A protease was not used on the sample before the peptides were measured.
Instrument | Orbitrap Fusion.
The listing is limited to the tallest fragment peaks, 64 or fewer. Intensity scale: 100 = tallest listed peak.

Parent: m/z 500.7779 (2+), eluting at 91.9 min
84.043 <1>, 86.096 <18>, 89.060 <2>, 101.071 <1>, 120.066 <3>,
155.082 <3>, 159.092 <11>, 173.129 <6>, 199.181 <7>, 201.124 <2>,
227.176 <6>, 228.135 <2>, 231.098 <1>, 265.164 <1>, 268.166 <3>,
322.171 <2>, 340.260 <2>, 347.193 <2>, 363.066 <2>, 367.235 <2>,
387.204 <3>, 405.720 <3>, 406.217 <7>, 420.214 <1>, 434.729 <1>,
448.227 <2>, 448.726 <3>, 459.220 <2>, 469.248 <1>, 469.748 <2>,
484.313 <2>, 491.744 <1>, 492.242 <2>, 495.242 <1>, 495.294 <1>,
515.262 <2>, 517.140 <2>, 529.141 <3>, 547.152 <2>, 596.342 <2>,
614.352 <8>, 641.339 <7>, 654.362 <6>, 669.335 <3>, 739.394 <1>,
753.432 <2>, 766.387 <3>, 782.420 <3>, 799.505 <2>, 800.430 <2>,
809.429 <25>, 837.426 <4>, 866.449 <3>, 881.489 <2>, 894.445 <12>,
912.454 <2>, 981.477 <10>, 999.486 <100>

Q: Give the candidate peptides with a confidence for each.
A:
1) SLWPGIVQT	99%

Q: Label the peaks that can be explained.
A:
84.043 → immonium Q-NH3
86.096 → immonium L/I
101.071 → immonium Q
120.066 → y1
159.092 → immonium W
173.129 → a2
201.124 → b2
231.098 → y2-NH3
268.166 → int. PGI
347.193 → y3
367.235 → int. PGIV
387.204 → b3
495.294 → int. PGIVQ
596.342 → y6-H2O
614.352 → y6
654.362 → b6
753.432 → b7
782.420 → y7-H2O
800.430 → y7
881.489 → b8

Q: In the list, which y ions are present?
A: y1, y3, y6 and y7.